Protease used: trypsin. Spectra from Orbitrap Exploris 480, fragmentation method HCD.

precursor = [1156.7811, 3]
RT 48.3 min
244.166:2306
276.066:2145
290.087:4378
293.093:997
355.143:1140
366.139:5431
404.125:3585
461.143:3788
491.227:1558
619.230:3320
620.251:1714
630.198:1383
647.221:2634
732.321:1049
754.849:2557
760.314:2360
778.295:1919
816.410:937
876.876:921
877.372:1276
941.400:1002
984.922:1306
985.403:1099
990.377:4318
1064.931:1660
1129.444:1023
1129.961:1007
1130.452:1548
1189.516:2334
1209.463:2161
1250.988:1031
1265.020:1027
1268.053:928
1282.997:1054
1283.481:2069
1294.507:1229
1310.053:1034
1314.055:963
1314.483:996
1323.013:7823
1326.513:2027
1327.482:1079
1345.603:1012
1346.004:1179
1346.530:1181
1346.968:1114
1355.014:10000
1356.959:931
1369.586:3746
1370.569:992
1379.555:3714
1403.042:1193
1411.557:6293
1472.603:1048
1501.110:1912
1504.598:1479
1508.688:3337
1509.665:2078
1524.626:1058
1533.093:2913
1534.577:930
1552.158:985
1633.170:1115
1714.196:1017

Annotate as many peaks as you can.
1355.014 = y(22)(2+), 1323.013 = y(22)-CH4SO(2+), 1411.557 = y(23)(2+), 461.143 = b(4), 1379.555 = y(23)-CH4SO(2+), 404.125 = b(3), 1508.688 = y(12), 619.230 = a(5), 1533.093 = y(25)(2+), 647.221 = b(5), 754.849 = y(12)(2+), 760.314 = b(6), 1189.516 = y(10), 244.166 = y(2), 1209.463 = y(19)(2+), 276.066 = b(2), 1326.513 = y(21)(2+), 1501.110 = y(25)-CH4SO(2+), 1064.931 = y(17)(2+), 491.227 = y(4), 1504.598 = y(24)(2+), 630.198 = b(5)-NH3, 984.922 = y(16)(2+), 877.372 = y(7), 1294.507 = y(21)-CH4SO(2+), 1403.042 = y(23)-NH3(2+), 1346.004 = y(22)-H2O(2+), 1282.997 = y(20)(2+), 1472.603 = y(24)-CH4SO(2+), 1250.988 = y(20)-CH4SO(2+), 1129.444 = y(18)(2+), 1345.603 = y(11), 941.400 = y(15)(2+), 876.876 = y(14)(2+)

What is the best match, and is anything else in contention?
C[Carbamidomethyl]DQGWLGSM[Oxidation]C[Carbamidomethyl]EC[Carbamidomethyl]SEEDYRPSQQEEC[Carbamidomethyl]SPK
Reliability: almost certain, 99%

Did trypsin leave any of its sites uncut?
No missed cleavages.

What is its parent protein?
Integrin beta-3 (Itgb3, O54890), residues 487 to 514 (shared; other genes: 1).